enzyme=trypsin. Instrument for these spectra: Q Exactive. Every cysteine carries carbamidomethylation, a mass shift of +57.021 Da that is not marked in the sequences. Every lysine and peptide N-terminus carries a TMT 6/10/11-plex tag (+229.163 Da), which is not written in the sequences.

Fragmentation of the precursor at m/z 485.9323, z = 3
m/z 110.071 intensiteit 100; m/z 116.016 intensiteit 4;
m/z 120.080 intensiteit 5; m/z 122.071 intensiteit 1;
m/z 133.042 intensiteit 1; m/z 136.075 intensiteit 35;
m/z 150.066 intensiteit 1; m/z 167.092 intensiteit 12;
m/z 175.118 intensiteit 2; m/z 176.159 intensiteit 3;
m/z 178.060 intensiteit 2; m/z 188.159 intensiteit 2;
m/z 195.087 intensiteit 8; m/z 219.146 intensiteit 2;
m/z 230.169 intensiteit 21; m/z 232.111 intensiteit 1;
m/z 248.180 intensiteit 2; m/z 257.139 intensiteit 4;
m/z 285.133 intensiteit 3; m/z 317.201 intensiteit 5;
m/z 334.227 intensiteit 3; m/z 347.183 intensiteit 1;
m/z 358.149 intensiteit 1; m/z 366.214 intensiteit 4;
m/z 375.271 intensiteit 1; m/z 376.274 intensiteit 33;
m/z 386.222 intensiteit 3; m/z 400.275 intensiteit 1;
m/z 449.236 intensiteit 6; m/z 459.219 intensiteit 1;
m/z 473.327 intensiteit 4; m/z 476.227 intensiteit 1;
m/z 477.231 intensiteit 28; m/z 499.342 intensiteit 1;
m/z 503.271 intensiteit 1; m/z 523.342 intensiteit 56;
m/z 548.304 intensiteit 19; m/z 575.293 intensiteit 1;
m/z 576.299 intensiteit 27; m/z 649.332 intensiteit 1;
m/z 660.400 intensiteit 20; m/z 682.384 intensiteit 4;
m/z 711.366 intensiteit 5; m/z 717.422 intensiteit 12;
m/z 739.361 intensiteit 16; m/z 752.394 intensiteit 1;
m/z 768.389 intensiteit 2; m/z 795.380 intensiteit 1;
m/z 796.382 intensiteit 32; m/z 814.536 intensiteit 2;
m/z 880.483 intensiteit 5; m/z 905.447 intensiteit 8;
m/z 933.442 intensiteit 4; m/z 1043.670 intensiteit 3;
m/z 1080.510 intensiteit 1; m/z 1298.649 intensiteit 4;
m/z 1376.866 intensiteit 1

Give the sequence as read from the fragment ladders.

The precursor ion (m/z 485.9323, charge 3+) has a neutral mass of 1454.775 Da.

Starting from water plus a proton (19.018), the y series reads from the C-terminus:
y1 376.274: +357.256 = K(+229.16)
y2 523.342: +147.068 = F
y3 660.400: +137.058 = H
y4 717.422: +57.022 = G
y5 880.483: +163.061 = Y
Gap between the last y ion and the whole peptide (MH+): 575.30 = a stretch of undetermined residues

b ions read from the N-terminal end; the starting point is a proton (1.007):
b1 317.201: +316.194 = S with the terminal +229.16
b2 477.231: +160.030 = C(+57.02)
b3 576.299: +99.068 = V
b4 739.361: +163.062 = Y
b5 796.382: +57.021 = G
b6 933.442: +137.060 = H
b7 1080.510: +147.068 = F
Going from the last b ion to the whole peptide (MH+ minus water): 357.26 = K(+229.16)

Record: peptide SCVYGHFK, matched; mass 1454.775 Da, calculated.

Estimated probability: 0.99
Labelled peaks: 110.071 [immonium H] | 120.080 [immonium F] | 133.042 [immonium C(cam)] | 136.075 [immonium Y] | 167.092 [internal GH-CO] | 195.087 [internal GH] | 230.169 [whole tag] | 257.139 [internal HF-CO] | 285.133 [internal HF] | 317.201 [b1] | 358.149 [internal YGH] | 376.274 [y1] | 449.236 [a2] | 459.219 [b2-H2O] | 477.231 [b2] | 523.342 [y2] | 548.304 [a3] | 576.299 [b3] | 660.400 [y3] | 711.366 [a4] | 717.422 [y4] | 739.361 [b4] | 768.389 [a5] | 796.382 [b5] | 880.483 [y5] | 905.447 [a6] | 933.442 [b6] | 1080.510 [b7]